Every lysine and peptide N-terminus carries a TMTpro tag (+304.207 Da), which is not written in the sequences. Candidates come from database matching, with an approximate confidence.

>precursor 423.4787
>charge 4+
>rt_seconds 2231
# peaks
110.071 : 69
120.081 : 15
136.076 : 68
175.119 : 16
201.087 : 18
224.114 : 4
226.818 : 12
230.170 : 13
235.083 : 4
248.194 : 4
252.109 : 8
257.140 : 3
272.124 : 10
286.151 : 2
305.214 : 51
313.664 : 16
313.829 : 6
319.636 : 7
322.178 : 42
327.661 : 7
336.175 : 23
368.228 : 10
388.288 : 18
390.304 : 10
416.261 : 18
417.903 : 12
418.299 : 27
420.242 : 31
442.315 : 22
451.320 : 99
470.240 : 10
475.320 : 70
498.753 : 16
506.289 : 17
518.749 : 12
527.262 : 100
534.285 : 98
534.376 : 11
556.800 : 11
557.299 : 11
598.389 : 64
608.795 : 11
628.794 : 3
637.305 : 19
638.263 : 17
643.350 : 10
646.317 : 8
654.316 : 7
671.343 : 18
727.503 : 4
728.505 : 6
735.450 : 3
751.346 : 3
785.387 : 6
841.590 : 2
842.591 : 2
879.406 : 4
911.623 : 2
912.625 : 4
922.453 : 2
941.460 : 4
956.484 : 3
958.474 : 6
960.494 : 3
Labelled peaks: imm. H = 110.07; imm. Y = 136.08; y1+ = 175.12; internal-GGH = 252.11; y4-H2O++ = 257.14; y2-NH3+ = 286.15; whole tag = 305.21; y7+++ = 313.83; a1+ = 390.30; y3+ = 416.26; b1+ = 418.30; y7++ = 470.24; b2+ = 475.32; y8++ = 498.75; y9-NH3++ = 518.75; y9++ = 527.26; y10++ = 608.80; y11-NH3++ = 628.79; y11++ = 637.31; y5+ = 646.32; y6-NH3+ = 785.39; y7-NH3+ = 922.45
Suggested sequence: LGYGGHRDDLQR (high)
Modified residues: only the fixed ones
Molecular formula: C66[13C]7H116N22[15N]2O22
Matched intensity: 44%

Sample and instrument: Proteins were cut into peptides with trypsin. Instrument: Orbitrap Fusion Lumos.